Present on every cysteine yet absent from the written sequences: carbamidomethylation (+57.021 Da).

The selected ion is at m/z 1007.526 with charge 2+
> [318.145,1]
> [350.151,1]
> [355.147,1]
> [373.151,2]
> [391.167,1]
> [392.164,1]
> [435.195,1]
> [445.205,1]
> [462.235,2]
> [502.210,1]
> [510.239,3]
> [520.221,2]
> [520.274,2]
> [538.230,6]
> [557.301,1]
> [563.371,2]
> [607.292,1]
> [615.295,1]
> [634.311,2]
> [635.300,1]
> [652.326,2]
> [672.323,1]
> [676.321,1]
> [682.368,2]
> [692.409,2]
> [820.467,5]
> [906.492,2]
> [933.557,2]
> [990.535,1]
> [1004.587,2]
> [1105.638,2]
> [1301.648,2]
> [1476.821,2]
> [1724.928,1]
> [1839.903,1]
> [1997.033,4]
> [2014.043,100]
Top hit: MASTFIGNSTAIQELFKR
Est. probability: 0.80
Other possibilities: MSATFIGNSTAIQELFKR [0.10]; M(ox)AATFIGNSTAIQELFKR [0.05]
Different peptides fit this precursor.
Ions assigned (first sequence): y4+ = 563.371, y5+ +E = 692.409, y6+ +Q = 820.467, y7+ +I = 933.557, y8+ +A = 1004.587, y9+ +T = 1105.638, y12++ +GNS = 682.368, y13+ +I = 1476.821, y15+ +TF = 1724.928, y16++ +S = 906.492, b4+ = 391.167, b5+ +F = 538.230, b17+ = 1839.903, b4-H2O+ = 373.151, b5-H2O+ = 520.221, a5+ = 510.239, parent+ = 2014.043

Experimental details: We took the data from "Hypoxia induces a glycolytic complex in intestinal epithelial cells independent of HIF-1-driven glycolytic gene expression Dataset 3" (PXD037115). Species of origin: Homo sapiens. Cleavage enzyme: trypsin. Tandem mass spectra were obtained on Q Exactive. Fragment m/z values are singly charged equivalents where a charge could be assigned, and as recorded otherwise.